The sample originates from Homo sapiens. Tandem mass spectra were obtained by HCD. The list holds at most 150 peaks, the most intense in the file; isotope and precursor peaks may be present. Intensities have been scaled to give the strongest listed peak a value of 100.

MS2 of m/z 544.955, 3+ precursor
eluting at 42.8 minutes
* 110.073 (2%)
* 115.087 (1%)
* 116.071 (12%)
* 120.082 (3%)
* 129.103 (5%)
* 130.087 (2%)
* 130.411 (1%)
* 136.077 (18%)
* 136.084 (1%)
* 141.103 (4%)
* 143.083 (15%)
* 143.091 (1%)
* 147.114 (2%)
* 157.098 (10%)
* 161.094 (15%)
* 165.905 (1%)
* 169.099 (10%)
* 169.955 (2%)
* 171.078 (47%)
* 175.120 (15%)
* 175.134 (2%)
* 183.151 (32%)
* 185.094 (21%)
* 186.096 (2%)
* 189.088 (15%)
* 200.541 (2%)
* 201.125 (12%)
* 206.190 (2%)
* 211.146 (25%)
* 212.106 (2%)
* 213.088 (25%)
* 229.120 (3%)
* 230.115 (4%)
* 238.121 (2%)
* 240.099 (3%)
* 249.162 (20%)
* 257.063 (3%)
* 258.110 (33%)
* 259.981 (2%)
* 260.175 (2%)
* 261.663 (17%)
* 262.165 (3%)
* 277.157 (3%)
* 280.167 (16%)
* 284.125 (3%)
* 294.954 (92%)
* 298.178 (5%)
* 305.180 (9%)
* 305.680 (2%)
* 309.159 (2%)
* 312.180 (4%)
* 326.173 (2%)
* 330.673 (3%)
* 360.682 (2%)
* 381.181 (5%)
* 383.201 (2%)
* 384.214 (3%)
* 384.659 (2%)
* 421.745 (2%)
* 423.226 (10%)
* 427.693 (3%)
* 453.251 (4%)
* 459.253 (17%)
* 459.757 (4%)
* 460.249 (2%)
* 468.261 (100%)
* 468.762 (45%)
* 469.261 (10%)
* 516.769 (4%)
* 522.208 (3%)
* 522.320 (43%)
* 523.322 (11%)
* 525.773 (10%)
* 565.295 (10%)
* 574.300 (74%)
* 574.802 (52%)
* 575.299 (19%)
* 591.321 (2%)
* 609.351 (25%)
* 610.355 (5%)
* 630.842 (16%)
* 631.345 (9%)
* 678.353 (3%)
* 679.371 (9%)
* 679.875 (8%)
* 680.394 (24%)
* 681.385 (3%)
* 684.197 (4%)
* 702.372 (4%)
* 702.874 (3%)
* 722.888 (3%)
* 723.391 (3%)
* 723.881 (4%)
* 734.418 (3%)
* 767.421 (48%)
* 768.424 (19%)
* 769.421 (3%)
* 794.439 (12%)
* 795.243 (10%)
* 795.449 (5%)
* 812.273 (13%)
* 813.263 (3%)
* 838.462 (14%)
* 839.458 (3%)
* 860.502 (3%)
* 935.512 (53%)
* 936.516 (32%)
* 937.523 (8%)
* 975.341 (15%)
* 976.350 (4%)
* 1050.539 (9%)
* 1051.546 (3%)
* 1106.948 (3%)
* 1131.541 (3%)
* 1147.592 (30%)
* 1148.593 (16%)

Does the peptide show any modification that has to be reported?
No, none.

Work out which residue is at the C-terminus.
Arginine (R).

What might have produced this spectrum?
STSPLPDPASASPLHR
Certainty: 0.99

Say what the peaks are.
* 110.073 = Imm-H
* 141.103 = internal PA-CO
* 157.098 = internal SP-CO
* 161.094 = a2
* 169.099 = internal PA
* 171.078 = b2-H2O
* 175.120 = y1
* 183.151 = internal PL-CO
* 185.094 = internal SP
* 186.096 = internal SP M+1
* 189.088 = b2
* 211.146 = internal PL
* 212.106 = internal ASA-H2O
* 213.088 = internal PD
* 230.115 = internal ASA
* 258.110 = b3-H2O
* 261.663 = y4^2
* 262.165 = y4^2 M+1
* 280.167 = internal SPL-H2O
* 284.125 = internal DPA
* 298.178 = internal SPL
* 305.180 = y5^2
* 305.680 = y5^2 M+1
* 312.180 = y2
* 326.173 = internal LPD
* 381.181 = internal PDPA
* 384.214 = y7^2
* 423.226 = internal PLPD
* 453.251 = y13^3
* 459.253 = y9-H2O^2
* 459.757 = y9-H2O^2 M+1
* 468.261 = y9^2
* 468.762 = y9^2 M+1
* 469.261 = y9^2 M+2
* 516.769 = y10-H2O^2
* 522.320 = y4
* 523.322 = y4 M+1
* 525.773 = y10^2
* 574.300 = y11^2
* 574.802 = y11^2 M+1
* 575.299 = y11^2 M+2
* 591.321 = internal PLPDPA
* 609.351 = y5
* 610.355 = y5 M+1
* 630.842 = y12^2
* 631.345 = y12^2 M+1
* 679.371 = y13^2
* 679.875 = y13^2 M+1
* 680.394 = y6
* 722.888 = y14^2
* 723.391 = y14^2 M+1
* 767.421 = y7
* 768.424 = y7 M+1
* 769.421 = y7 M+2
* 838.462 = y8
* 839.458 = y8 M+1
* 935.512 = y9
* 936.516 = y9 M+1
* 937.523 = y9 M+2
* 1050.539 = y10
* 1051.546 = y10 M+1
* 1147.592 = y11
* 1148.593 = y11 M+1